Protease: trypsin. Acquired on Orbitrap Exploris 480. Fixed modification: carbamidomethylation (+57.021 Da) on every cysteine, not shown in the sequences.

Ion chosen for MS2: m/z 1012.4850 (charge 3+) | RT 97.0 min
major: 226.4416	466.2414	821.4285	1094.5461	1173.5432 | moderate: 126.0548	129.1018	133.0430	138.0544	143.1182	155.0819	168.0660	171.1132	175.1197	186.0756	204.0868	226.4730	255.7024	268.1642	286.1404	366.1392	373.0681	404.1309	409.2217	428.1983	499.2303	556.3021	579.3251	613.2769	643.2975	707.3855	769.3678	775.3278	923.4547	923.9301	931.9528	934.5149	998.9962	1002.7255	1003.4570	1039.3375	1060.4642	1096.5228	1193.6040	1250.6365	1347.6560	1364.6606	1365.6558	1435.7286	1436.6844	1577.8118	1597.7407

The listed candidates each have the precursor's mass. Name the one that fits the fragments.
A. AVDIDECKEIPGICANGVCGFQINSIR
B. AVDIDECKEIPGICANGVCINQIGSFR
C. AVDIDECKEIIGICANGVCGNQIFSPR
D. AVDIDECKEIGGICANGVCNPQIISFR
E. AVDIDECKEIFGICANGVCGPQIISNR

The answer is AVDIDECKEIPGICANGVCINQIGSFR, option B.

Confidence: 99%
Matched peaks:
133.0430 immonium C(cam)
143.1182 a2
155.0819 PG internal
171.1132 b2
175.1197 y1
268.1642 IPG internal
286.1404 b3
409.2217 y3
428.1983 PGIC internal
466.2414 y4
579.3251 y5
613.2769 PGICAN internal
643.2975 b6
707.3855 y6
821.4285 y7
923.4547 y17-17^2+
931.9528 y17^2+
934.5149 y8
1060.4642 b9
1094.5461 y9
1173.5432 b10
1193.6040 y10
1250.6365 y11
1347.6560 y12-17
1364.6606 y12
1365.6558 y12 iso1
1435.7286 y13